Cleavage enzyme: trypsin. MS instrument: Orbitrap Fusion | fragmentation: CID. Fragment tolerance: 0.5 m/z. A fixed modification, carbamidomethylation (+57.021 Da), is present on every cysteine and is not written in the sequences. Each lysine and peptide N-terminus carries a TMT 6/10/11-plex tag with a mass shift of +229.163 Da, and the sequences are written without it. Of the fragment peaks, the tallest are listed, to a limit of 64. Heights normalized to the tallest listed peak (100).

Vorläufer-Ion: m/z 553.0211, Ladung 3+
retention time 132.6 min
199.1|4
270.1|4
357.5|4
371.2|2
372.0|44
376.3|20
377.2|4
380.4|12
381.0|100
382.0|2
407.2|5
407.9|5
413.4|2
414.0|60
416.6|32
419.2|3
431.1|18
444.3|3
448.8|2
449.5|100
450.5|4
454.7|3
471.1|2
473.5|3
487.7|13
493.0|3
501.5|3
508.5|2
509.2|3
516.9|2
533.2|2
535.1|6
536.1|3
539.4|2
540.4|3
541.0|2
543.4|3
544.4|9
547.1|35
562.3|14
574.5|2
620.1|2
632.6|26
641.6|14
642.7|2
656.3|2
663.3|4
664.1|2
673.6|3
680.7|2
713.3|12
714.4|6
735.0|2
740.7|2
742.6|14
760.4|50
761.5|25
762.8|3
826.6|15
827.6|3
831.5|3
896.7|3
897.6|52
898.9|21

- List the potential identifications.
  TIVLGIAPTWK
Est. probability: 0.99

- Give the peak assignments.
  449.5 b(7)^2
381.0 y(4)^2
414.0 b(6)^2
897.6 b(7)
760.4 y(4)
547.1 parent-18^3
416.6 y(5)^2
632.6 b(10)-18^2
761.5 y(4) isotope
376.3 y(1)
826.6 b(6)
562.3 y(2)
641.6 b(10)^2
377.2 y(1) isotope
543.4 b(3)
831.5 y(5)
827.6 b(6) isotope
444.3 b(2)
501.5 y(7)^2

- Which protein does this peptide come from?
  B30.2/SPRY domain-containing protein (PAPYR_5405, A0ABQ8UJ90), residues 53 to 63.

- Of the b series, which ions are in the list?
  b2, b3, b6, b7 and b10.

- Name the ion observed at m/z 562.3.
  That peak, m/z 562.3, is y(2): the last 2 residues (WK), charge 1+.